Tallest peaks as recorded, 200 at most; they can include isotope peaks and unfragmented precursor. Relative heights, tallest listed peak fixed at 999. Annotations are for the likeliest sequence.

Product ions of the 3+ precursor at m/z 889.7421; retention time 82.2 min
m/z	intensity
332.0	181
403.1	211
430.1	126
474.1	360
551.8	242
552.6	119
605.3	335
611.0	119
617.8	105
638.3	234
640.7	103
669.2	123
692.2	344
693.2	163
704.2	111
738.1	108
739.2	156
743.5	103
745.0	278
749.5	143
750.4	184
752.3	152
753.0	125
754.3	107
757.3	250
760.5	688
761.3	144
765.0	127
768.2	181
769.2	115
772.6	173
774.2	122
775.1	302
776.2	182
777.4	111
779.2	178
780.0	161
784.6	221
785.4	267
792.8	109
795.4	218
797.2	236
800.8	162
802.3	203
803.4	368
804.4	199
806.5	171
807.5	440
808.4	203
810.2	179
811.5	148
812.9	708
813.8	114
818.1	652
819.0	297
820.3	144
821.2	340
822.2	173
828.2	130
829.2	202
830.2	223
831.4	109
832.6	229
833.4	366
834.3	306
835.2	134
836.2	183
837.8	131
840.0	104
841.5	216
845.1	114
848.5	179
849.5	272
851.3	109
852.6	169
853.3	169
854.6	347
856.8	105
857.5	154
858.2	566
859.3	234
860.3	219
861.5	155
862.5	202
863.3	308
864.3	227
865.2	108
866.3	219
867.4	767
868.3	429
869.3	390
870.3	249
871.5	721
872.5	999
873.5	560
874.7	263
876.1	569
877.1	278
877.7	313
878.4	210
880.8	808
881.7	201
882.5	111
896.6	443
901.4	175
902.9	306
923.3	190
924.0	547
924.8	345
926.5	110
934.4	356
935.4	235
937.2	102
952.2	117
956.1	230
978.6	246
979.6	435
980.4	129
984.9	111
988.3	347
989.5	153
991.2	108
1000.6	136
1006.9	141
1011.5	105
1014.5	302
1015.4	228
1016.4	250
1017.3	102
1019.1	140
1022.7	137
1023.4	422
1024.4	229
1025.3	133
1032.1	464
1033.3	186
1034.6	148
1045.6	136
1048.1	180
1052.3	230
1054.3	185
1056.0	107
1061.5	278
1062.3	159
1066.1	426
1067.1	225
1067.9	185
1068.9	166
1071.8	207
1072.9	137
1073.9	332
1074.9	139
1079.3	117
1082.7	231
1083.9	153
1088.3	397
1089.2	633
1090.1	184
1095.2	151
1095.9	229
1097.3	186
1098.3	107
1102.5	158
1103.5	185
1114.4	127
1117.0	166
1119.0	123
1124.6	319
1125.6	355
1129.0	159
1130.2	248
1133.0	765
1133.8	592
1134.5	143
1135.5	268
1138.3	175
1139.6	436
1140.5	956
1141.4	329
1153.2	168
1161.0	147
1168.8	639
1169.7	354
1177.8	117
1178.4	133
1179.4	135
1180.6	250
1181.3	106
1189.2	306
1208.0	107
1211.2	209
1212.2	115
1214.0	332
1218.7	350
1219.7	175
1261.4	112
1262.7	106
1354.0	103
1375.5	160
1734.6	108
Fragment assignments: 605.3 is y6; 692.2 is y7; 821.2 is y8; 934.4 is y9; 1089.2 is y20++; 1124.6 is y21++; 638.3 is b5; 858.2 is b7; 1375.5 is b12; 752.3 is b13++; 818.1 is b14++; 867.4 is b15++; 924.0 is b16++; 988.3 is b17++; 1032.1 is b18++; 1133.0 is b20++; 1168.8 is b21++; 979.6 is b17-H2O++; 403.1 is y4 or b3-NH3; 693.2 is y7 M+1; 822.2 is y8 M+1; 859.3 is b7 M+1; 935.4 is y9 M+1
Match: YQQAFGYSSEDVQMVIESMAAQGK, probability 0.99
Modified residues: none
Calculated mass: 2666.1993 Da
Precursor mass error: +2.0 ppm
Matched intensity: 19%
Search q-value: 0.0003
Observed mass: 2666.204 Da
Residues whose order the peaks leave open: Y1-Q3, G6-Y7, S8-V12, M19-A20, Q22-K24

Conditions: The protein sample was treated with trypsin for digestion. The peptide ions were fragmented by CID. Fragment tolerance: 0.5 m/z.